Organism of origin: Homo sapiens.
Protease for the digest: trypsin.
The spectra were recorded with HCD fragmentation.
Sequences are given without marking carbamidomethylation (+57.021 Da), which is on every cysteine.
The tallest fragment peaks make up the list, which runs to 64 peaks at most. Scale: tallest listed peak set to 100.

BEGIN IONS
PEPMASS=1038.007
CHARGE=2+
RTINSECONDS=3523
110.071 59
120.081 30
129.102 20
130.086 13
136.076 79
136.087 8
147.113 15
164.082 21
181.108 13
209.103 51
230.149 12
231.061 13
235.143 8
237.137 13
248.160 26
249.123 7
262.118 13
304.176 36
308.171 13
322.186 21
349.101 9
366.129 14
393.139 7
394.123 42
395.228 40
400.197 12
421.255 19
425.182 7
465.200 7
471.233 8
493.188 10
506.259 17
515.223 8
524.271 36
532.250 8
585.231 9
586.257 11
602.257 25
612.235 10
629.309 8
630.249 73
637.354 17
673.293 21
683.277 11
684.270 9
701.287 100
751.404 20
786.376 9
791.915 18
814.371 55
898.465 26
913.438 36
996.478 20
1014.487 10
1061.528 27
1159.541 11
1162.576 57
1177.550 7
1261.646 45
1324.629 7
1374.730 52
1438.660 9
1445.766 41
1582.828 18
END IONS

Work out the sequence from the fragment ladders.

A precursor at m/z 1038.007 with charge 2+ means a neutral mass of 2073.999 Da.

y ions in order from the C-terminus, measured from water plus a proton (19.018):
y1 147.113: +128.095 = K
y2 248.160: +101.047 = T
y3 395.228: +147.068 = F
y4 524.271: +129.043 = E
y5 637.354: +113.083 = L/I
y6 751.404: +114.050 = N
y7 898.465: +147.061 = F
y8 1061.528: +163.063 = Y
y9 1162.576: +101.048 = T
y10 1261.646: +99.070 = V
y11 1374.730: +113.084 = L/I
y12 1445.766: +71.036 = A
y13 1582.828: +137.062 = H
MH+ exceeds the last y ion by 492.18, corresponding to an unread stretch

b series, N-terminal end first, starting from the mass of a proton (1.007):
b2 231.061: +230.054 = maybe D + D
b3 394.123: +163.062 = Y
b4 493.188: +99.065 = V
b5 630.249: +137.061 = H
b6 701.287: +71.038 = A
b7 814.371: +113.084 = L/I
b8 913.438: +99.067 = V
b9 1014.487: +101.049 = T
b10 1177.550: +163.063 = Y
b11 1324.629: +147.079 = F
b12 1438.660: +114.031 = N

Combined: {230.054}YVHALVTYFNLEFTK. These steps give only the mass of each gap. L stands for leucine or isoleucine, which have the same mass.

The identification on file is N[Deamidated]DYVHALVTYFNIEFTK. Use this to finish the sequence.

230.054: N[Deamidated]D, 230.054 by calculation
Total: 2074.005 Da calculated, 2073.999 Da from the precursor.

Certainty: 0.99
Peaks accounted for: imm H 110.071; imm F 120.081; y1-H2O 129.102; y1-NH3 130.086; imm Y 136.076; y1 147.113; int(HA-CO) 181.108; int(HA) 209.103; y2-H2O 230.149; b2 231.061; y2 248.160; int(FT) 249.123; int(FN) 262.118; int(VHA) 308.171; int(HAL) 322.186; a3 366.129; b3 394.123; y3 395.228; int(YVH) 400.197; int(VHAL) 421.255; int(YFN) 425.182; a4 465.200; int(YVHA) 471.233; b4 493.188; y4-H2O 506.259; int(DYVH) 515.223; y4 524.271; a5 602.257; b5-H2O 612.235; b5 630.249; y5 637.354; a6 673.293; b6-H2O 683.277; b6 701.287; y6 751.404; a7 786.376; y13^2 791.915; b7 814.371; y7 898.465; b8 913.438; b9-H2O 996.478; b9 1014.487; y8 1061.528; b10-H2O 1159.541; y9 1162.576; b10 1177.550; y10 1261.646; b11 1324.629; y11 1374.730; b12 1438.660; y12 1445.766; y13 1582.828